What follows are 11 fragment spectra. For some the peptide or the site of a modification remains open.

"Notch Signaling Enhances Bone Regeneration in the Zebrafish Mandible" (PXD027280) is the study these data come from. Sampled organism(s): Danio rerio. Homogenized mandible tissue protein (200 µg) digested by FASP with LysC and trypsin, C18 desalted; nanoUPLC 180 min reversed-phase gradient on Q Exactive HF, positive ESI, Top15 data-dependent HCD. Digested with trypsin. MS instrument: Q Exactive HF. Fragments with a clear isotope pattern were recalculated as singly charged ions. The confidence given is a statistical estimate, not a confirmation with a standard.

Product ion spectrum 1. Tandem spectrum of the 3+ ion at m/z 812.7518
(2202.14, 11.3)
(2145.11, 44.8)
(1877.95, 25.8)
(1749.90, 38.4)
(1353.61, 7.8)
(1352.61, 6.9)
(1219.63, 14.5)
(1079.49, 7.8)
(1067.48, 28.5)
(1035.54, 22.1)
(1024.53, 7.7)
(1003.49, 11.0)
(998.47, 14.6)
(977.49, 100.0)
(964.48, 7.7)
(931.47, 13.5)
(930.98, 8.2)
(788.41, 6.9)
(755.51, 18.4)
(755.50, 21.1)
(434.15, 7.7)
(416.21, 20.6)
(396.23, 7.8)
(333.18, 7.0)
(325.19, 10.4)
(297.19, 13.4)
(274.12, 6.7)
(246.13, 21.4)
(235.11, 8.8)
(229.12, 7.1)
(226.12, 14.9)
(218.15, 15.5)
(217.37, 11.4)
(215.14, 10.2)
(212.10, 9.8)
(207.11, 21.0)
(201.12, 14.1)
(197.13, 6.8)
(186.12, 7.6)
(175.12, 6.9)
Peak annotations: 218.15: y2 +AK | 333.18: y3 +D | 977.49: y9 | 1219.63: y11 +GK(cam) | 788.41: y15^2+ | 1749.90: y17 +SS | 1877.95: y18 +Q | 1024.53: y20^2+ +GL | 2145.11: y21 +P | 2202.14: y22 +G | 235.11: b2 +AY | 201.12: y2-17 | 930.98: y18-17^2+ | 274.12: b3-18 | 207.11: a2 | 212.10: int(GPG) | 325.19: int(GPGL) | 396.23: int(PGLQ) | 416.21: int(LQSS)
First choice: AYGPGLQSSGLSVGK(cam)PAEFTVDAK
Confidence: 0.40

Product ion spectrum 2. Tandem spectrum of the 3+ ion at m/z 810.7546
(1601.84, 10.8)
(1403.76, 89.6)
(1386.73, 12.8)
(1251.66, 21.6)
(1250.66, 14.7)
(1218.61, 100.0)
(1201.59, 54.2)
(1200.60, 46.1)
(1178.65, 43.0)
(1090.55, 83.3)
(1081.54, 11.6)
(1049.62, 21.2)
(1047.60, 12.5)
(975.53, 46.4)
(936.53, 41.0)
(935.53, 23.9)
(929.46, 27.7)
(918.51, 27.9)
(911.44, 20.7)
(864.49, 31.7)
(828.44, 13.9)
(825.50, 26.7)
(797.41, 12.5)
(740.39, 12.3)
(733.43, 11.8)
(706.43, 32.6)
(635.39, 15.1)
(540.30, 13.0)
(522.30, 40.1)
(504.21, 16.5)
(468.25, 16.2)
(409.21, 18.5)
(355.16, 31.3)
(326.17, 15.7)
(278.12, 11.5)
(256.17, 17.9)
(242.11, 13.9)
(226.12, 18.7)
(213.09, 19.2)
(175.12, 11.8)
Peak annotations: 175.12: y1 +R | 522.30: y4 +ALY | 635.39: y5 +I | 706.43: y6 +A | 918.51: y8 +PD | 975.53: y9 +G | 1090.55: y10 +N(deam) | 1218.61: y11 +Q | 1200.60: y11-18 | 1201.59: y11-17 | 213.09: int(PD) | 256.17: int(AIA) | 326.17: int(PDI) | 468.25: int(PDAIA)
First choice: VAPDITISSNTIQN(deam)GPDAIALYR
Confidence: 0.90
Monoisotopic mass: 2429.2438 Da | Share of listed intensity explained: 47% | Bond coverage: 8 of 22

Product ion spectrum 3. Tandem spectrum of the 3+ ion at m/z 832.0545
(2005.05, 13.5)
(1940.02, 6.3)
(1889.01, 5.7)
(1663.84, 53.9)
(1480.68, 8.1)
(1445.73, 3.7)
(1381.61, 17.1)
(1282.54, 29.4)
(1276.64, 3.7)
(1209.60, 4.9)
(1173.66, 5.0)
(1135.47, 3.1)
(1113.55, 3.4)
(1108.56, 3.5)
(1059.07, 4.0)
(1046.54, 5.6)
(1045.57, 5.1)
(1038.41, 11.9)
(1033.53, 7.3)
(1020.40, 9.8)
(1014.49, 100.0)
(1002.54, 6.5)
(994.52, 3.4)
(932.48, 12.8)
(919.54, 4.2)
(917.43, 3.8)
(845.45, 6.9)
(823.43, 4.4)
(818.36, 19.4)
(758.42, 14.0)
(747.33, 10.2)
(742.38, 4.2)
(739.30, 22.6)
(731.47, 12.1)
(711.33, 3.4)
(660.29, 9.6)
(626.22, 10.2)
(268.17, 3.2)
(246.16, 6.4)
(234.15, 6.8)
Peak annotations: 246.16: y2 +AR | 660.29: y6 | 747.33: y7 +S | 818.36: y8 +A | 917.43: y9 +V | 1014.49: y10 +P | 1113.55: y11 +V | 626.22: b5 | 739.30: b6 +I | 1038.41: b9 +PDS | 1135.47: b10 +P | 1282.54: b11 +F | 1381.61: b12 +V | 1480.68: b13 +V | 1020.40: b9-18 | 268.17: int(PVA)
First choice: FN(-nh3)DEHIPDSPFVVPVASPSDDAR
Confidence: 0.70

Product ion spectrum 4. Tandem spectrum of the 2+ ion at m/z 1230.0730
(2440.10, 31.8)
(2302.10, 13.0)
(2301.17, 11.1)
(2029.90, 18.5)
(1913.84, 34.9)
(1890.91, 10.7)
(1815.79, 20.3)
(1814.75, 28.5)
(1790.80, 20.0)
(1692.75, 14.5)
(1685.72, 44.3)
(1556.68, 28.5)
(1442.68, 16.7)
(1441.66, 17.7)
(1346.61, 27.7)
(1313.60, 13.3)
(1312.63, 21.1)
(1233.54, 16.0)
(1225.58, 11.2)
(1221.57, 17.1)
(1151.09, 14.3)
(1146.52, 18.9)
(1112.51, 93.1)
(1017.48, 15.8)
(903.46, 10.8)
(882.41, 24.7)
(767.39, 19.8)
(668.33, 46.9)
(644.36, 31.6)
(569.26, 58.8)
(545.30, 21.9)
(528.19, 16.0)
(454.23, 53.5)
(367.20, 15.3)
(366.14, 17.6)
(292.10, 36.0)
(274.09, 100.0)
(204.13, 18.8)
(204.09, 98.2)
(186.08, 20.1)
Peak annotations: 204.13: y2 +GK | 367.20: y3 +Y | 454.23: y4 +S | 569.26: y5 +D | 668.33: y6 +V | 767.39: y7 +V | 882.41: y8 +D | 1112.51: y10 +TE | 1225.58: y11 +I | 1312.63: y12 +S | 1441.66: y13 +E | 1556.68: y14 +D | 1685.72: y15 +E | 1814.75: y16 +E | 1913.84: y17 +V | 545.30: b5 | 644.36: b6 +V | 1017.48: b9 +EED | 1146.52: b10 +E | 1233.54: b11 +S | 1346.61: b12 +I | 1790.80: b16
First choice: KVTTDVEEDESITEDVVDSYGK as its M+1 isotope
Confidence: 0.99
Monoisotopic mass: 2457.1282 Da | Share of listed intensity explained: 58% | Bond coverage: 15 of 21

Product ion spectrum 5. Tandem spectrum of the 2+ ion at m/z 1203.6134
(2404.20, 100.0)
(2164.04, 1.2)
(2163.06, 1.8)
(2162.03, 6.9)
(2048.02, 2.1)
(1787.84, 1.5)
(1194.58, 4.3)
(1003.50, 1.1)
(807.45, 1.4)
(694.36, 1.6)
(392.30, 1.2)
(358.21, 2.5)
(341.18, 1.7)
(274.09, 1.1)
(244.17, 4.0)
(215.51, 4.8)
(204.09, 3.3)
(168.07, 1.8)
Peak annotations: 244.17: y2 +PK | 358.21: y3 +N | 694.36: b6 | 807.45: b7 +I | 1787.84: b15 | 2048.02: b17 +FL | 2162.03: b18 +N | 341.18: y3-17 | 1194.58: parent-17^2+
First choice: RHATVEITNLTNNYC(cam)FLNPK as its M+1 isotope
Confidence: 0.90
Monoisotopic mass: 2404.1958 Da | Share of listed intensity explained: 18% | Bond coverage: 5 of 19

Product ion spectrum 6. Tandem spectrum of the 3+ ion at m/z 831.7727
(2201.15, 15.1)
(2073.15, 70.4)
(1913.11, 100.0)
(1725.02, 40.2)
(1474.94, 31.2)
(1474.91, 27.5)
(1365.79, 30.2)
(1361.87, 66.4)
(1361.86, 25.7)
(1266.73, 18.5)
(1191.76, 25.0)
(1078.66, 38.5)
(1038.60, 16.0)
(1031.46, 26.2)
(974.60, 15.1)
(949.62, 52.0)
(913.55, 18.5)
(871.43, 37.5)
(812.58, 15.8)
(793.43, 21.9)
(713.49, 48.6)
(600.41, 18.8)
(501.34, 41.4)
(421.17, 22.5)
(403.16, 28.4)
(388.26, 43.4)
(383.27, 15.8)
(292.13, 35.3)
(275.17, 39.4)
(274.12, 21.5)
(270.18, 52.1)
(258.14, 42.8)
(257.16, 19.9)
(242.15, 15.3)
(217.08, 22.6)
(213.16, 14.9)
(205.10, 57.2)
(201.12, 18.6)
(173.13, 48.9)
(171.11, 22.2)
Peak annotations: 275.17: y2 +QK | 388.26: y3 +I | 501.34: y4 +I | 600.41: y5 +V | 713.49: y6 +L | 812.58: y7 +V | 949.62: y8 +H | 1078.66: y9 +E | 1191.76: y10 +L | 1361.86: y12 +GL | 1474.94: y13 +L | 1725.02: y15 +SY | 913.55: y16^2+ +T | 1913.11: y17 +S | 2073.15: y18 +C(cam) | 205.10: b2 +FG | 292.13: b3 +S | 421.17: b4 +E | 257.16: y2-18 | 258.14: y2-17 | 274.12: b3-18 | 403.16: b4-18 | 2201.15: b20-18 | 171.11: int(LG) | 213.16: int(VL) | 217.08: int(SE) | 242.15: int(IQ)
First choice: FGSEC(cam)STSYLGLLEHVLVIIQK
Confidence: 0.99
Monoisotopic mass: 2492.2985 Da | Share of listed intensity explained: 70% | Bond coverage: 17 of 21

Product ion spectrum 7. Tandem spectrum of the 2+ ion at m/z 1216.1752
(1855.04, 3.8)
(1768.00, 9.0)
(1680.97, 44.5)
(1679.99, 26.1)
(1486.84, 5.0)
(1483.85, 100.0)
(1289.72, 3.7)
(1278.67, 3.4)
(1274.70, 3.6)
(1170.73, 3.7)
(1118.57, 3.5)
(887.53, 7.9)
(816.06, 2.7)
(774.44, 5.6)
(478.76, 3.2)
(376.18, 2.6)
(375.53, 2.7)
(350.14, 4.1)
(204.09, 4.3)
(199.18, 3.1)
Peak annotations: 774.44: y7 | 887.53: y8 +L | 1170.73: y11 +ALV | 1483.85: y14 +PSE | 1679.99: y16 +PV | 199.18: a2 | 350.14: int(FDS)
First choice: LLFDSSSPVPSEALVLTAVNTLR as its M+2 isotope
Confidence: 0.60

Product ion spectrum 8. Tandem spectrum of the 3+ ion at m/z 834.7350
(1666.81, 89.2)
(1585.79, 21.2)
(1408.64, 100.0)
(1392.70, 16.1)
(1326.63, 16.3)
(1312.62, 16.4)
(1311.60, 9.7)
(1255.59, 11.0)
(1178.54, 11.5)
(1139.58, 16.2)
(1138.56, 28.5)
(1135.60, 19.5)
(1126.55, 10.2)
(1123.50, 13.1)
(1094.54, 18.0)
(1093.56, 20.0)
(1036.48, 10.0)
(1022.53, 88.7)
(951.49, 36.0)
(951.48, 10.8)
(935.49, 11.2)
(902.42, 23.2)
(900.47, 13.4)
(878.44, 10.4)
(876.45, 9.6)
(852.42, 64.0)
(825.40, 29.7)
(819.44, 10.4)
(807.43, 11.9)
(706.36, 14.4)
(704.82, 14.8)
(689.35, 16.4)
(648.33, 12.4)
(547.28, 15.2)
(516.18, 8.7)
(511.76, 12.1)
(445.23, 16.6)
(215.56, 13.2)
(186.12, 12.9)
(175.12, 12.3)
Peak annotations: 175.12: y1 +R | 648.33: y6 | 876.45: y8 +DL | 1036.48: y9 +C(cam) | 1123.50: y10 +S | 1311.60: y12 +ST | 1408.64: y13 +P | 704.82: y13^2+ | 825.40: y16^2+ +VAA | 445.23: b4 | 689.35: b6 +PF | 852.42: b7 +Y | 951.49: b8 +V | 1022.53: b9 +A | 511.76: b9^2+ | 1093.56: b10 +A | 547.28: b10^2+
First choice: HHGIPFYVAAPSTSC(cam)DLSLESGR as its M+1 isotope
Confidence: 0.99
Monoisotopic mass: 2500.1805 Da | Share of listed intensity explained: 54% | Bond coverage: 12 of 22

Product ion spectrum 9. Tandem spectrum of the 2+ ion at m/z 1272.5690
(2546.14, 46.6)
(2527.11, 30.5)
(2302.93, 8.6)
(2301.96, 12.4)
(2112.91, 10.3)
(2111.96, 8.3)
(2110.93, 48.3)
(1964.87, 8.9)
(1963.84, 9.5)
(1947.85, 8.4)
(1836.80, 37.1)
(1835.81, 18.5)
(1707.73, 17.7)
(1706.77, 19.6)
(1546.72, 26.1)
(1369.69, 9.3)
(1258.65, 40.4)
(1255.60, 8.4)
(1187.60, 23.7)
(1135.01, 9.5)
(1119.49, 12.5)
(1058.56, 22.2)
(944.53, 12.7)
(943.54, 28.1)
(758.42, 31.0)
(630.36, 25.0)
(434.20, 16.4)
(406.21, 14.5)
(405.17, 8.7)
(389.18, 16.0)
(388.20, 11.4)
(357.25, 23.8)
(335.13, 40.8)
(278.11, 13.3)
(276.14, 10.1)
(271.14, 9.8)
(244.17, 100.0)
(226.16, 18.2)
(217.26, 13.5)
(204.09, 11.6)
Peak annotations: 244.17: y2 +PK | 357.25: y3 +L | 630.36: y5 +C(cam)L | 758.42: y7 +GA | 943.54: y8 +K(cam) | 1058.56: y9 +D | 1187.60: y10 +E | 1258.65: y11 +A | 1546.72: y13 +C(cam)Q | 1706.77: y14 +C(cam) | 1835.81: y15 +E | 1963.84: y16 +Q | 2110.93: y17 +F | 278.11: b2 +YN | 335.13: b3 +G | 434.20: b4 +V | 226.16: y2-18 | 1369.69: y12-17 | 406.21: a4 | 271.14: int(NGV) | 276.14: int(FQ) | 405.17: int(FQE)
First choice: YNGVFQEC(cam)C(cam)QAEDK(cam)GAC(cam)LLPK
Confidence: 0.75

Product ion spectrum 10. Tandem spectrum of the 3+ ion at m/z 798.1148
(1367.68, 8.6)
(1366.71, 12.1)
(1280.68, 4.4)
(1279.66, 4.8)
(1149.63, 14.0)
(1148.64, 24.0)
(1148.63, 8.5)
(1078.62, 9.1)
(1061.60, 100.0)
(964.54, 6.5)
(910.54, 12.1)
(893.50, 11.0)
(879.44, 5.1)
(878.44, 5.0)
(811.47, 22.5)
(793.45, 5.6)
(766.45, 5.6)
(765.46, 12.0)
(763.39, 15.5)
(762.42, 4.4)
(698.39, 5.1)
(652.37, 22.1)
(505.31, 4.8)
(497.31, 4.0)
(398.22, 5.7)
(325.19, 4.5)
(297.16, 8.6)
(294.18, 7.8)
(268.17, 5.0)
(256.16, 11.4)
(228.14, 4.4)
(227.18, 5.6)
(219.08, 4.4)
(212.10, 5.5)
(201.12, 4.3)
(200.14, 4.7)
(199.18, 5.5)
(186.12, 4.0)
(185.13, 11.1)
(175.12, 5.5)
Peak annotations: 175.12: y1 +R | 811.47: b7 | 910.54: b8 +V | 793.45: b7-18 | 893.50: b8-17
First choice: QKVLQDVVTVGNSVPGAGVIPTGR as its M+1 isotope
Confidence: 0.45
Other contenders: ELRILDAKTAQNLSIFLGSFR 0.15; QKVLQDVVTVGN(deam)SVPGAGVIPTGR 0.10

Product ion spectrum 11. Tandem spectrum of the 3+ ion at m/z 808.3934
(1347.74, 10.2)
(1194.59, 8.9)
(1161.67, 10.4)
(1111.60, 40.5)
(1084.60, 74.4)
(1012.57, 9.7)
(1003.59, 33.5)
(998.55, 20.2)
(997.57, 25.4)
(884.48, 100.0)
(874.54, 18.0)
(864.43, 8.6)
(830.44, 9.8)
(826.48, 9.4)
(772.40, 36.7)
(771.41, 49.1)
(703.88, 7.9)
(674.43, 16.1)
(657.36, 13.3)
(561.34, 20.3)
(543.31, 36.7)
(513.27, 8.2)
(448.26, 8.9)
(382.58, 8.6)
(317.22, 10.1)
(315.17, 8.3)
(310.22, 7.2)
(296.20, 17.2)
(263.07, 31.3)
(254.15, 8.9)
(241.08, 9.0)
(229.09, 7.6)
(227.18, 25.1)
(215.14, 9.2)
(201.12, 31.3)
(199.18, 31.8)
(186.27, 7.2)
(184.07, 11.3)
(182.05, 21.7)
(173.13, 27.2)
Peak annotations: no assignments
First choice: no peptide assigned